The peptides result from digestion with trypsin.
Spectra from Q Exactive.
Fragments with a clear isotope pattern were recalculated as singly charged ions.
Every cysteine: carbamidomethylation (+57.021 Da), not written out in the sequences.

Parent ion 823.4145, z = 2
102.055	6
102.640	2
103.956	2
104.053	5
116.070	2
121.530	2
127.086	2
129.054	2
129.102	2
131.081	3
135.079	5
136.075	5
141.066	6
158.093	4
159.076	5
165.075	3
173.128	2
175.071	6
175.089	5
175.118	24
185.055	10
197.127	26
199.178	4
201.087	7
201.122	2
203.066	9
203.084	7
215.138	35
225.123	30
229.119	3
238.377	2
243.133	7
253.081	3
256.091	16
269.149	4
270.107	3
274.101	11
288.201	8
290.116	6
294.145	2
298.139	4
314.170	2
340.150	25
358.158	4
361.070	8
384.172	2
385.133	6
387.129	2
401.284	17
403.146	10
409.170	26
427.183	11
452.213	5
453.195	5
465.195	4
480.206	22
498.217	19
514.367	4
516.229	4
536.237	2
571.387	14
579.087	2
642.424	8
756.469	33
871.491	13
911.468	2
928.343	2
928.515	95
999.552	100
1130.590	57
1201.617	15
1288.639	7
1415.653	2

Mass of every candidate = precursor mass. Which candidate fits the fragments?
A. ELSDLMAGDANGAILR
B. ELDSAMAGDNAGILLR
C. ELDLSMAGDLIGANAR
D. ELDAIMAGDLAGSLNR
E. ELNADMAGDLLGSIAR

ELDSAMAGDNAGILLR, labeled B. Matched fragment ions of the b and y series: 5 for A, 15 for B, 3 for C, 3 for D and 2 for E.

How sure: 0.99
Peak annotations:
- 102.055: a1
- 104.053: Imm-M
- 131.081: int. SA-CO
- 141.066: int. SA-H2O
- 158.093: y1-NH3
- 159.076: int. SA
- 175.071: int. DS-CO
- 175.089: int. AM-CO
- 175.118: y1
- 185.055: int. DS-H2O
- 203.066: int. DS
- 203.084: int. AM
- 215.138: a2
- 225.123: b2-H2O
- 243.133: b2
- 256.091: int. DSA-H2O
- 274.101: int. DSA
- 288.201: y2
- 290.116: int. SAM
- 340.150: b3-H2O
- 358.158: b3
- 401.284: y3
- 427.183: b4-H2O
- 498.217: b5-H2O
- 514.367: y4
- 516.229: b5
- 571.387: y5
- 642.424: y6
- 756.469: y7
- 871.491: y8
- 928.515: y9
- 999.552: y10
- 1130.590: y11
- 1201.617: y12